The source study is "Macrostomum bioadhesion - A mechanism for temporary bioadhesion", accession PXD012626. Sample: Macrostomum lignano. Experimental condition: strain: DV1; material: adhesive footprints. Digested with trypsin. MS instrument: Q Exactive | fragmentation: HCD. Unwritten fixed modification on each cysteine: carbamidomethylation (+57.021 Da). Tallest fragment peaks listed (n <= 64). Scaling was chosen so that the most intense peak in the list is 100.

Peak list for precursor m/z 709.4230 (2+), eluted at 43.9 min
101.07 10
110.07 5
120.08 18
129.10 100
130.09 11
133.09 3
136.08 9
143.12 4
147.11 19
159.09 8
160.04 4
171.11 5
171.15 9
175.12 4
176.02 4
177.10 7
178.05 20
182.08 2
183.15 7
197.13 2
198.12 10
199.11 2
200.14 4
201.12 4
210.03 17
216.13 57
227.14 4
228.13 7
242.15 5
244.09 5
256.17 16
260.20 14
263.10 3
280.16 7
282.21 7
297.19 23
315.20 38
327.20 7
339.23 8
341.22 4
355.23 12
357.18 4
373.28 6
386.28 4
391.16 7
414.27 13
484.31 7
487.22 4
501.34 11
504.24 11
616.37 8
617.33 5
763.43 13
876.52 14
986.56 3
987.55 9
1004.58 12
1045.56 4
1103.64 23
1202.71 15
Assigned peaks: 101.07 imm Q, 120.08 imm F, 129.10 y1-H2O, 130.09 y1-NH3, 147.11 y1, 198.12 b2-H2O, 199.11 b2-NH3, 200.14 internal-VQ-CO, 216.13 b2, 228.13 internal-VQ, 242.15 internal-QL, 244.09 internal-DQ, 260.20 y2, 263.10 internal-FD, 297.19 b3-H2O, 315.20 b3, 327.20 internal-VVQ, 341.22 internal-VQL, 355.23 internal-QLL, 357.18 internal-DQL, 373.28 y3, 386.28 a4, 391.16 internal-FDQ, 414.27 b4, 484.31 y4-NH3, 501.34 y4, 504.24 internal-QLFD, 616.37 y5, 763.43 y6, 876.52 y7, 986.56 y8-H2O, 987.55 y8-NH3, 1004.58 y8, 1045.56 b9, 1103.64 y9, 1202.71 y10
Candidate sequences:
* SKVVQLFDQLLK (near certain, 99%)
Modifications: none; Molecular formula: C66H112N16O18; Calculated monoisotopic mass: 1416.8341 Da; Explained intensity: 76%; Bond coverage: 10 of 11; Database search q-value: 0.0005; Order taken from the database: S1-K2